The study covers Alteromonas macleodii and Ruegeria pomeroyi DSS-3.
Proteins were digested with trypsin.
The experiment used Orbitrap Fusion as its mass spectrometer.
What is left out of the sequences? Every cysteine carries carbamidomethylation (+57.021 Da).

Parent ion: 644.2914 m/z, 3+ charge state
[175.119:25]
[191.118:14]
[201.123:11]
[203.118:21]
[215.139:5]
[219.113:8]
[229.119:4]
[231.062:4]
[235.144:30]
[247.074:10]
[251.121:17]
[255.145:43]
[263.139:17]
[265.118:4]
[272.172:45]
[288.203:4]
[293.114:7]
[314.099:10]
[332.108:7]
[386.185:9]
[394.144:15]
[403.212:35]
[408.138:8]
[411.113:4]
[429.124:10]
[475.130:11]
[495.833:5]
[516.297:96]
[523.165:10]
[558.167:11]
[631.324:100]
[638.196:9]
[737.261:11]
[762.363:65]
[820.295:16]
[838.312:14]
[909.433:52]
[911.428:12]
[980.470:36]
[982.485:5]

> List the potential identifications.
VYEDDDTLAFMDIMPR - 99%

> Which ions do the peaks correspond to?
175.119: y1, 191.118: internal AF-CO, 201.123: internal DI-CO, 215.139: internal TL, 219.113: internal AF, 229.119: internal DI, 231.062: internal DD, 235.144: a2, 247.074: internal MD, 255.145: y2-NH3, 263.139: b2, 265.118: internal YE-CO, 272.172: y2, 293.114: internal YE, 314.099: internal DDT-H2O, 332.108: internal DDT, 386.185: y3-NH3, 394.144: internal FMD, 403.212: y3, 408.138: internal YED, 475.130: internal EDDD, 516.297: y4, 523.165: internal YEDD, 631.324: y5, 737.261: b6, 762.363: y6, 820.295: b7-H2O, 838.312: b7, 909.433: y7, 980.470: y8

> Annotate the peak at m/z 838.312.
The peak at m/z 838.312 is the ion b7, which here means the first 7 residues (VYEDDDT), charge 1+.

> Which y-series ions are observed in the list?
y1, y2, y3, y4, y5, y6, y7 and y8.

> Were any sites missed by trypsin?
None present.